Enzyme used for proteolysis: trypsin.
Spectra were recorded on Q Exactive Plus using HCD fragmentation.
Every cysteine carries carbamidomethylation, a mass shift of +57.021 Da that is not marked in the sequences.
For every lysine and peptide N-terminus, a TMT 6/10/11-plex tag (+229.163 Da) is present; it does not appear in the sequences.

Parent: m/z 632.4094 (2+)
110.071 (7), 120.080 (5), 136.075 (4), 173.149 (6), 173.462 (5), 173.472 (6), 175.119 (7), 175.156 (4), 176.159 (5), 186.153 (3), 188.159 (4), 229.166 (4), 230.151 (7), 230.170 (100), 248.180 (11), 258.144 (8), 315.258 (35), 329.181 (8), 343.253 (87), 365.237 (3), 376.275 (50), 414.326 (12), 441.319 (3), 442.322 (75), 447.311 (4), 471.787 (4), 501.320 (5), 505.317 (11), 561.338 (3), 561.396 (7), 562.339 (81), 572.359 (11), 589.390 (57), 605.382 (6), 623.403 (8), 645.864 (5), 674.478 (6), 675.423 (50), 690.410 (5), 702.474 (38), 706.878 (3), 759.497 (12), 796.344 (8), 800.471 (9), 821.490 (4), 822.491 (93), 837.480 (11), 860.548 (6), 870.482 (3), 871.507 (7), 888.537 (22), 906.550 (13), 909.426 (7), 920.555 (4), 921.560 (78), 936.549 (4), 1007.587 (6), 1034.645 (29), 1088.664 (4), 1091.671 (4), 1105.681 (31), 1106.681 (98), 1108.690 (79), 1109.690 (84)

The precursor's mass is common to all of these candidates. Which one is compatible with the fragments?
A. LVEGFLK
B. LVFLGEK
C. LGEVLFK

The answer is B.

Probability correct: 99%
Interpreted peaks:
mz,ion
230.17,whole tag
822.49,y5
343.25,b1
562.34,y3
921.56,y6
442.32,b2
589.39,b3
376.28,y1
675.42,y4
702.47,b4
315.26,a1
888.54,b6
414.33,a2
759.50,b5
505.32,y2
623.40,prec-H2O++
561.40,a3
860.55,a6
674.48,a4
120.08,immonium F